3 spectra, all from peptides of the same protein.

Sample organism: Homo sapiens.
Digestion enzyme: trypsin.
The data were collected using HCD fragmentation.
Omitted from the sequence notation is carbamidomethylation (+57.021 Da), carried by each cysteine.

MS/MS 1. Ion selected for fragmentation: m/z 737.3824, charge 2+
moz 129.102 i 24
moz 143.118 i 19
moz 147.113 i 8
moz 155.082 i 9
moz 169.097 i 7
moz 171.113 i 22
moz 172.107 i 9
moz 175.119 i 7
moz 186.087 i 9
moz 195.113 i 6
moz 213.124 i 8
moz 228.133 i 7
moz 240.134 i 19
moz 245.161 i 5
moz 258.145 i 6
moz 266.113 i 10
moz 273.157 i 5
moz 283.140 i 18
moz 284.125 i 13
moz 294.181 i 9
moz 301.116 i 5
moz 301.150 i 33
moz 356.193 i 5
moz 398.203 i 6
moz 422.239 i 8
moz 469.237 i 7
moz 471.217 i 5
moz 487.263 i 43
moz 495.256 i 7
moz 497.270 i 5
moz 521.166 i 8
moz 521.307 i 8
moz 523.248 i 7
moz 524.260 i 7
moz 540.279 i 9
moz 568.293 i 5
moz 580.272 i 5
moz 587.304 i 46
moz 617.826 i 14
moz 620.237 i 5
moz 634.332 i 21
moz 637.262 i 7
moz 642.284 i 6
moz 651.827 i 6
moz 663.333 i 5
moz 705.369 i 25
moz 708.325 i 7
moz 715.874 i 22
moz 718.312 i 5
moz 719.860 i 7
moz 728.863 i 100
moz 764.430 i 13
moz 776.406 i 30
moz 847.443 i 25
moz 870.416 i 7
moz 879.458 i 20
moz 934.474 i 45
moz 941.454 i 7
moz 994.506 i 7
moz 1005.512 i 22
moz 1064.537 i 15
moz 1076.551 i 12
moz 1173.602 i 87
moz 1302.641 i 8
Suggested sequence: (+43.01)-KEPAASAAAFPSQR
Conf.: very likely, 90%
Fragment assignments:
175.119 y1+
487.263 y4+
634.332 y5+
705.369 y6+
776.406 y7+
847.443 y8+
934.474 y9+
1005.512 y10+
1076.551 y11+
1173.602 y12+
587.304 y12++
1302.641 y13+
651.827 y13++
172.107 b1+
301.150 b2+
398.203 b3+
469.237 b4+
540.279 b5+
283.140 b2-H2O+
284.125 b2-NH3+
523.248 b5-NH3+
273.157 a2+
728.863 p-NH3++
169.097 internal PA
240.134 internal PAA

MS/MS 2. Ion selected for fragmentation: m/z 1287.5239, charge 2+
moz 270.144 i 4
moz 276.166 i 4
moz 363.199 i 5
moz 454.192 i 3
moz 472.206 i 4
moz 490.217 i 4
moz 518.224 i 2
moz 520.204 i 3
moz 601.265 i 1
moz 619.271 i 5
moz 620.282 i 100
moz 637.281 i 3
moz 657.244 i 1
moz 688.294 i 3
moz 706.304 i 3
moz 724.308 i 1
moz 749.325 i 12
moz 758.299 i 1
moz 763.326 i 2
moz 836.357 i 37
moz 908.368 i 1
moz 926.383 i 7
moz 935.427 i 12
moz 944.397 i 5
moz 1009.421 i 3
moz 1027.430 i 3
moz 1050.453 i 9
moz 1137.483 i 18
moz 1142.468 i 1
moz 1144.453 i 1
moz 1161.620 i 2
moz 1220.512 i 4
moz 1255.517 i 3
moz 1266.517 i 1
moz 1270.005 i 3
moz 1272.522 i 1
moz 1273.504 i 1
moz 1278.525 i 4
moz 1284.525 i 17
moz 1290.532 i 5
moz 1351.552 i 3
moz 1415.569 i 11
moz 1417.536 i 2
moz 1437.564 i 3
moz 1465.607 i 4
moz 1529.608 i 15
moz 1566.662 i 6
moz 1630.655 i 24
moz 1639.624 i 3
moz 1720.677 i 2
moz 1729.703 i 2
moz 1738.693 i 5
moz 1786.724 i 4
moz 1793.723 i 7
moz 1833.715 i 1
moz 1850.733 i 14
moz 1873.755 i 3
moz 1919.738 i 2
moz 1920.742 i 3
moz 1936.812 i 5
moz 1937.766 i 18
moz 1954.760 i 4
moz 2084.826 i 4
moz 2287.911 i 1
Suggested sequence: TSVSDFSGYTNMM(+15.99)SDVSEPCSTR
Conf.: near certain, 99%
Fragment assignments:
276.166 y2+
363.199 y3+
620.282 y5+
749.325 y6+
836.357 y7+
935.427 y8+
1050.453 y9+
1137.483 y10+
1284.525 y11+
1415.569 y12+
1529.608 y13+
1630.655 y14+
1793.723 y15+
1850.733 y16+
1937.766 y17+
2084.826 y18+
490.217 b5+
637.281 b6+
724.308 b7+
944.397 b9+
1290.532 b12+
1437.564 b13+
1639.624 b15+
1738.693 b16+
1954.760 b18+
1266.517 y11-H2O+
1465.607 y13-CH4SO+
1566.662 y14-CH4SO+
1833.715 y16-NH3+
1919.738 y17-H2O+
1920.742 y17-NH3+
270.144 b3-H2O+
472.206 b5-H2O+
619.271 b6-H2O+
706.304 b7-H2O+
763.326 b8-H2O+
926.383 b9-H2O+
1027.430 b10-H2O+
1142.468 b11-NH3+
1272.522 b12-H2O+
1273.504 b12-NH3+
1720.677 b16-H2O+
1278.525 p-H2O++

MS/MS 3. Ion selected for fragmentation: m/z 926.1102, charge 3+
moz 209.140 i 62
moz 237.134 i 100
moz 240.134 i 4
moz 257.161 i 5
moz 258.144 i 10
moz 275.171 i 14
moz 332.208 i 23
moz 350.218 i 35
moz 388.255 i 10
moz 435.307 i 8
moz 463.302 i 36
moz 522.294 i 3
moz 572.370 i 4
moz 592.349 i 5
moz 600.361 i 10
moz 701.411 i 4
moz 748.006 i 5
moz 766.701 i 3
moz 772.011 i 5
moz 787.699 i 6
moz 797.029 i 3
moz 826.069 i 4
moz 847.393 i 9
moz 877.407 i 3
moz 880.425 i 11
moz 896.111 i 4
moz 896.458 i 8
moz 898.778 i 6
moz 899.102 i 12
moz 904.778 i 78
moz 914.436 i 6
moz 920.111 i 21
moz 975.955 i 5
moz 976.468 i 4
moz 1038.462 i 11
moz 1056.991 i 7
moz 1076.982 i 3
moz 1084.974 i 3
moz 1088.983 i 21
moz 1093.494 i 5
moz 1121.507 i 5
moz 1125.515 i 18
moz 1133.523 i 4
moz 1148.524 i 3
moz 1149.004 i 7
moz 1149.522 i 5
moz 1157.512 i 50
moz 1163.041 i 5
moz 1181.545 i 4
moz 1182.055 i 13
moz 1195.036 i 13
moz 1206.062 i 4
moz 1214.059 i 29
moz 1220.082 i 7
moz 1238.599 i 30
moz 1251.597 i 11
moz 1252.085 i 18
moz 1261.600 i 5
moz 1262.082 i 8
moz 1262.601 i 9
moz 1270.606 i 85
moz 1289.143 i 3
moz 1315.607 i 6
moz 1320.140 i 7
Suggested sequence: HVLIHTGERPFQCSQCSM(+15.99)GFIQK
Conf.: near certain, 99%
Fragment assignments:
275.171 y2+
388.255 y3+
592.349 y5+
1038.462 y17++
1088.983 y18++
1157.512 y19++
1214.059 y20++
1270.606 y21++
1320.140 y22++
880.425 y22+++
237.134 b2+
350.218 b3+
463.302 b4+
600.361 b5+
701.411 b6+
522.294 b9++
975.955 b16++
1121.507 b19++
1195.036 b20++
1315.607 b22++
257.161 y2-H2O+
258.144 y2-NH3+
1125.515 y19-CH4SO++
1149.004 y19-NH3++
1182.055 y20-CH4SO++
1238.599 y21-CH4SO++
1261.600 y21-H2O++
1262.082 y21-NH3++
332.208 b3-H2O+
209.140 a2+
435.307 a4+
572.370 a5+
904.778 p-CH4SO+++
920.111 p-H2O+++

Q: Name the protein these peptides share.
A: Zinc finger protein 281 (ZNF281, Q9Y2X9).

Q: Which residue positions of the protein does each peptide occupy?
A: KEPAASAAAFPSQR (102-115), HVLIHTGERPFQCSQCSMGFIQK (279-301), TSVSDFSGYTNMMSDVSEPCSTR (863-885).

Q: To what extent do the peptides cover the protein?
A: Together they cover 60 out of 895 residues (7%).